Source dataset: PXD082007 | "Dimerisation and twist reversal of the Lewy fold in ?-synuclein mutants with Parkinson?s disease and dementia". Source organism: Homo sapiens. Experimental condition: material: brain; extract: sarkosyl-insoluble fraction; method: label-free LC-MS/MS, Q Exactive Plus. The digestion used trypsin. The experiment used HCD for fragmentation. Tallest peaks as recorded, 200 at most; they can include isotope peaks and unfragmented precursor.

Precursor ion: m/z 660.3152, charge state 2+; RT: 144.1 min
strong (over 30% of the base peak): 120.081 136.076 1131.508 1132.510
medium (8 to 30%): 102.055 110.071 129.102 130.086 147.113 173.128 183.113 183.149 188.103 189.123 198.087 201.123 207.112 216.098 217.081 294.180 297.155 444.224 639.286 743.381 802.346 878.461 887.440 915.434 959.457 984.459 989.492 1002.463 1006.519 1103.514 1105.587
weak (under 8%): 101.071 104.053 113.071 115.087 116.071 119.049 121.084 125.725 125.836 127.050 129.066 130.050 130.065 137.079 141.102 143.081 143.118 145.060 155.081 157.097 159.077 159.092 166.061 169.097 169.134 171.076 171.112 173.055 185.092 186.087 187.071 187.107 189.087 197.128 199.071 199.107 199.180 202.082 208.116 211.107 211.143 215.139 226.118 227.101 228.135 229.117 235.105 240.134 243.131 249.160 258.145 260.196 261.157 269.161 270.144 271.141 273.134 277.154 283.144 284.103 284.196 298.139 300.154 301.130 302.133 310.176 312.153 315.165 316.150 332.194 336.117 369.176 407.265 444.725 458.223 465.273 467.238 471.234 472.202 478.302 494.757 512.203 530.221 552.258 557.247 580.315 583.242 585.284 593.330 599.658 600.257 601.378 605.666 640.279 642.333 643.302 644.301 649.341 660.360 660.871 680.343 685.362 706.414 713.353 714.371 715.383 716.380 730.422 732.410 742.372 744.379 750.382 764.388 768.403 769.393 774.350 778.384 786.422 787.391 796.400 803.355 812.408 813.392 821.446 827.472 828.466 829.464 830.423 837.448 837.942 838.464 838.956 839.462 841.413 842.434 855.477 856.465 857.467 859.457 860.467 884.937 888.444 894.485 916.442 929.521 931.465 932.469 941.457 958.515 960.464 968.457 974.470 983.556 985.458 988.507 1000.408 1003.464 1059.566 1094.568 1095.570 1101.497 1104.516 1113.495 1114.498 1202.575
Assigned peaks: y2 at 189.123; y7 at 837.448; b2 at 173.055; b3 at 336.117; b5 at 639.286; b6 at 802.346; b7 at 915.434; b7²⁺ at 458.223; b8 at 1002.463; b9 at 1131.508; y2-H2O at 171.112; y3-H2O at 300.154; b8-H2O at 984.459; b9-H2O at 1113.495; b9-H2O²⁺ at 557.247; a2 at 145.060; a6 at 774.350; a7 at 887.440; a8 at 974.470; a9 at 1103.514; SEV-H2O internal at 298.139; SEV internal at 316.150; YFR internal at 467.238; E immonium at 102.055; F immonium at 120.081; Y immonium at 136.076; F immonium iso1 at 121.084; Y immonium iso1 at 137.079; b6 iso1 at 803.355; a7 iso1 at 888.444; b7 iso1 at 916.442; b8-H2O iso1 at 985.458; b8 iso1 at 1003.464; a9 iso1 at 1104.516; b9-H2O iso1 at 1114.498; b9 iso1 at 1132.510
Assignment: GDYFRYLSEVA
Chance of being right: 0.99
Molecular formula: C61H86N14O19 | Calculated monoisotopic mass: 1318.6194 Da | Backbone bonds with an ion: 8 of 10 | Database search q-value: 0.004 | Protein: 14-3-3 protein beta/alpha (YWHAB, P31946) | Observed mass: 1318.616 Da